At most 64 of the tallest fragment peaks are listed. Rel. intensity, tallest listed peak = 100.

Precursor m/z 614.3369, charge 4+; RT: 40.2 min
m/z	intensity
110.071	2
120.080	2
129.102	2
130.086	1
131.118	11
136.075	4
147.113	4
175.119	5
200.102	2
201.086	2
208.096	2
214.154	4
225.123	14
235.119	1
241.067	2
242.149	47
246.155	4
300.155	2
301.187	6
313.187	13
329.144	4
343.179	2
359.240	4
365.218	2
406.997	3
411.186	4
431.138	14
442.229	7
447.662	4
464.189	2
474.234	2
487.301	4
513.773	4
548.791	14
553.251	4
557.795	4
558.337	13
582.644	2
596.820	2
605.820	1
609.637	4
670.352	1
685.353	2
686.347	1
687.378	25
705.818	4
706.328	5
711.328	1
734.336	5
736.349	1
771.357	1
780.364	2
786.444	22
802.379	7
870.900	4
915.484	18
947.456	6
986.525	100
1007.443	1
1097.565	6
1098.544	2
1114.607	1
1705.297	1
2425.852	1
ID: [+42.0106]-KKREDDEKRIQAEVEAQLAR - 90%
Modified residues: acetylation on the N-terminus; Mass error: +8.1 ppm; Backbone bonds with an ion: 10 of 19; Protein: Unconventional myosin-VI (MYO6, Q9UM54); Residues: 972-991; Organism: Homo sapiens; Neutral mass: 2453.318 Da
Identified fragments: y1 175.12, QA internal 200.10, AE internal 201.09, IQ-28 internal 214.15, IQ internal 242.15, y2 246.16, AEV internal 300.16, IQA internal 313.19, QAE internal 329.14, y3 359.24, IQAE internal 442.23, y4 487.30, y10-18(2+) 548.79, y10(2+) 557.80, y5 558.34, y6-17 670.35, y6 687.38, y7 786.44, y8 915.48, y9 986.53, y10-17 1097.57

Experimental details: Sampled organism(s): Homo sapiens. Proteins were subjected to digestion with trypsin. Fragmentation type: HCD.